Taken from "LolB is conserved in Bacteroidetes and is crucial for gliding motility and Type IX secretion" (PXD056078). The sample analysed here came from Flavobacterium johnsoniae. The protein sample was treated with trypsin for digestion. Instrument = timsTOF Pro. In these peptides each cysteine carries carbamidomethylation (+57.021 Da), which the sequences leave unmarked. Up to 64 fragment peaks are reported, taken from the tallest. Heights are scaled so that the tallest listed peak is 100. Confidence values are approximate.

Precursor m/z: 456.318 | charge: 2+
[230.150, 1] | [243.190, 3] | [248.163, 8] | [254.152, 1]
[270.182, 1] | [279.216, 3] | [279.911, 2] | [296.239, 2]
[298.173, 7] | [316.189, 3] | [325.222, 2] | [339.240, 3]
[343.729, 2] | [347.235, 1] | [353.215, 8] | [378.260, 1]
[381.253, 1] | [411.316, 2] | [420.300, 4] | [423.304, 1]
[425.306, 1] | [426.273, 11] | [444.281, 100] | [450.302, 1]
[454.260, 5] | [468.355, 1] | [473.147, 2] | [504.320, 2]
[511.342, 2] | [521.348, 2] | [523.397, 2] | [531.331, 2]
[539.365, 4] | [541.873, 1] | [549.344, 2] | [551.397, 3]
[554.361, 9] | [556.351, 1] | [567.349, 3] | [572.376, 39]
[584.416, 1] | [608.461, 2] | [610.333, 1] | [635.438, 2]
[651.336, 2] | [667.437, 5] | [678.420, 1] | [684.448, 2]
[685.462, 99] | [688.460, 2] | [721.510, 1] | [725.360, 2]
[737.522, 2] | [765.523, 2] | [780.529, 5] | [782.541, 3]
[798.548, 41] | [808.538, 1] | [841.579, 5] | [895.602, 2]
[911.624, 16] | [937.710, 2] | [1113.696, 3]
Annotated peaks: y(2) 248.163, y(3) 347.235, y(4) 444.281, y(5) 572.376, y(6) 685.462, y(7) 798.548, b(4) 468.355, b(7) 765.523, y(2)-H2O 230.150, y(4)-H2O 426.273, y(5)-H2O 554.361, y(7)-H2O 780.529, precursor 911.624, int(KPV) 325.222, int(LKP) 339.240
Shortlist: {"IILKPVTK": "very high"}
Modified residues: none
Formula: C44H82N10O10
Calculated monoisotopic mass: 910.6215 Da
From protein: DUF4403 family protein (SAMN05444388_101247, A0A1M5G568)
Protein positions: 278-285
Organism: Flavobacterium johnsoniae
Neutral mass: 910.621 Da